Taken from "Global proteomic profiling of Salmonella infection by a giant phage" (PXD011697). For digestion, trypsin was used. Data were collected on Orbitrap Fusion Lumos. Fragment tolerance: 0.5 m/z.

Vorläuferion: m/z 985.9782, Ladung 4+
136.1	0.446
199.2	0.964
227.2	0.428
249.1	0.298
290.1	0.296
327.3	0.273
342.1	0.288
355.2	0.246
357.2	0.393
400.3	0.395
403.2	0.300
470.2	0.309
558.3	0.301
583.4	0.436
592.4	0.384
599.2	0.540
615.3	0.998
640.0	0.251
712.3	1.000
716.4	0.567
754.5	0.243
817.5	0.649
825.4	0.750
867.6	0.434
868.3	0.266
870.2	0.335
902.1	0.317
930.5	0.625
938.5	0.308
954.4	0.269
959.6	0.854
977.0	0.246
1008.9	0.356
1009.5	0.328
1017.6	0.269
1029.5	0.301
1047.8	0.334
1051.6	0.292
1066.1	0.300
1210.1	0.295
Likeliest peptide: LIPDEQEIIEQTLC(cam)ELVDEM(ox)SC(cam)HLVLTTGGTGPAR (confidence 90%)
Modified residues: carbamidomethylation on C14, oxidation on M20 and carbamidomethylation on C22
Chemical formula: C166H274N44O60S3
Theoretical neutral mass: 3939.8904 Da
Error: -1.7 ppm
Bonds covered: 15 of 34
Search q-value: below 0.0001
Neutral mass: 3939.884 Da
Residues the ladder does not order: P3-E7, E10-L13, C14-L16, E19-L24, G30-T31, G32-R35
Matched peaks:
615.3	y7
199.2	a2
959.6	y18^2+
825.4	b7
817.5	y9
930.5	y10
716.4	y8
227.2	b2
400.3	y4
1008.9	y19^2+
902.1	y17^2+
938.5	b8
558.3	y6
1029.5	y11
1210.1	y22^2+
1051.6	b9
640.0	y18^3+